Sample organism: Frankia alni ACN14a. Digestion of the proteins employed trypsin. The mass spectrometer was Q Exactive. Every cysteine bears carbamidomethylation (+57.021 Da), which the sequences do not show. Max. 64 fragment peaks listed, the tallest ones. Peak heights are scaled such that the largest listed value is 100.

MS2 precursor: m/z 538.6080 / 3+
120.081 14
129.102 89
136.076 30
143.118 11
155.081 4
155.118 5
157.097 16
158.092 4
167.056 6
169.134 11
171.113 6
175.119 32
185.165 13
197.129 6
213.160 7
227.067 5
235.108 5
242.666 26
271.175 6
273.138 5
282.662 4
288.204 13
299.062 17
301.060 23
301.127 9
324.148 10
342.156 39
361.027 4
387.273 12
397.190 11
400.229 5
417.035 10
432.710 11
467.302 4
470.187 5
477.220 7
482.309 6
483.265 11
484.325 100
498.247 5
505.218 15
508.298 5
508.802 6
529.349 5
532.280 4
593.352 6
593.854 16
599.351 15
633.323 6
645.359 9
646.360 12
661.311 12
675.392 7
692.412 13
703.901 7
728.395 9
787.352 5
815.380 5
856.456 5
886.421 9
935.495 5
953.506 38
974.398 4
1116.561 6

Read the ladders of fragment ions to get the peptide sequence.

The neutral mass is 1612.802 Da for the 3+ precursor at m/z 538.6080.

The y series goes from the C-terminus, and its starting value is water plus a proton (19.018):
y1 175.119: +156.101 = R
y2 288.204: +113.085 = L/I
y3 387.273: +99.069 = V
y4 484.325: +97.052 = P
y5 599.351: +115.026 = D
y6 728.395: +129.044 = E
y ion 856.456: +128.061 = a gap, perhaps Q, or A + G
y ion 953.506: +97.050 = P
y ion 1116.561: +163.055 = Y
From the final y ion to the full peptide (MH+): 497.25 = an unresolved gap

Start at 1.007 (a proton) and follow the b series from the N-terminus:
b ion 157.097: +156.090 = a gap, perhaps R, or G + V
b ion 498.247: +341.150 = an unresolved gap
b ion 661.311: +163.064 = Y
b ion 815.380: +154.069 = a gap, perhaps G + P
b ion 886.421: +71.041 = A

Between the cleavages of b 815.380 and y 856.456, by the precursor mass: 57.02 = G

That gives <gap 156.090><gap 341.150>YPGAEDPVLR; these steps do not settle the rest. L stands for leucine or isoleucine, which have the same mass.

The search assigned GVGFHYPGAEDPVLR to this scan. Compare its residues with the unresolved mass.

156.090: GV, 156.090 by calculation
341.150: GFH, 341.149 by calculation
Its calculated mass is 1612.800 Da, and the precursor gives 1612.802.

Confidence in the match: very strong
Interpreted peaks: immonium F at 120.081; a2 at 129.102; immonium Y at 136.076; internal PG at 155.081; b2 at 157.097; y1-NH3 at 158.092; internal PV-CO at 169.134; y1 at 175.119; internal VL-CO at 185.165; internal PV at 197.129; internal VL at 213.160; y4++ at 242.666; y2-NH3 at 271.175; y2 at 288.204; internal HY at 301.127; internal GFH at 342.156; y3 at 387.273; y4-NH3 at 467.302; internal PGAED at 470.187; y4 at 484.325; b5 at 498.247; internal GFHY at 505.218; y5 at 599.351; b6 at 661.311; y6 at 728.395; b8 at 815.380; y8 at 856.456; b9 at 886.421; y9-H2O at 935.495; y9 at 953.506; y10 at 1116.561